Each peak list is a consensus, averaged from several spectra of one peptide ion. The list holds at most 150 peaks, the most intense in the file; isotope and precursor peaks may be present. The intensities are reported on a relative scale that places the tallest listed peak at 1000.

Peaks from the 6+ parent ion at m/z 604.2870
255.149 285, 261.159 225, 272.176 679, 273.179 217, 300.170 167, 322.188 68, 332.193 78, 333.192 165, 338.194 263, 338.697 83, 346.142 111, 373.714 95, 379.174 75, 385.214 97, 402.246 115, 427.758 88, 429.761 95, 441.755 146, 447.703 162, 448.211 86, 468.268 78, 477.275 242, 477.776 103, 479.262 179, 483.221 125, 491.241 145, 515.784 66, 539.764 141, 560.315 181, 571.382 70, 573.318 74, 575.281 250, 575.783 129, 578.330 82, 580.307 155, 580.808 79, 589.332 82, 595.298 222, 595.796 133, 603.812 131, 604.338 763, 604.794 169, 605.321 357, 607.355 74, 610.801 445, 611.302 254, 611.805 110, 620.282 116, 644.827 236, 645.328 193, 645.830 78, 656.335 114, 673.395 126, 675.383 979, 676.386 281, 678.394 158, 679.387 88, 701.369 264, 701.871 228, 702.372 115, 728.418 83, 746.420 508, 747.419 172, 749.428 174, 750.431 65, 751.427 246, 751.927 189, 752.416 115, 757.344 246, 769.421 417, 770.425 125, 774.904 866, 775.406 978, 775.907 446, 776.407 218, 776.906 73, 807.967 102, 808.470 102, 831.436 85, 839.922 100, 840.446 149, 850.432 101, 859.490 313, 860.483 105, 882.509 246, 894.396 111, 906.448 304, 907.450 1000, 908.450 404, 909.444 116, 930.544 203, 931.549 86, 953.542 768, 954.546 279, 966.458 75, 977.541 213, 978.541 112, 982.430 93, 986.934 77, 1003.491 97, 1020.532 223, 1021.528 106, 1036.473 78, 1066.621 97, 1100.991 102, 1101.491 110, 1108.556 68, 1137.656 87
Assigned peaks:
322.188	internal LAH
379.174	y7++
447.703	y8++
448.211	y8++ isotope
483.221	y9++
491.241	y5
539.764	y10++
560.315	b5-H2O
575.281	y11++
575.783	y11++ isotope
578.330	b5
610.801	y12++
611.302	y12++ isotope
611.805	y12++ 2nd isotope
620.282	y6
757.344	y7
894.396	y8
982.430	b8
986.934	b16++
1036.473	b17++
1100.991	b18++
1101.491	b18++ isotope
Putative IDs:
  LIDVHC(cam)DEIDDEQSRFVETVAALAHHEGMGAR, fairly high, 90%
Explained intensity: 14%; Backbone bonds with an ion: 13 of 31; Protein's organism: Escherichia coli

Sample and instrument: Species of origin: Escherichia coli. Spectra were acquired by HCD fragmentation.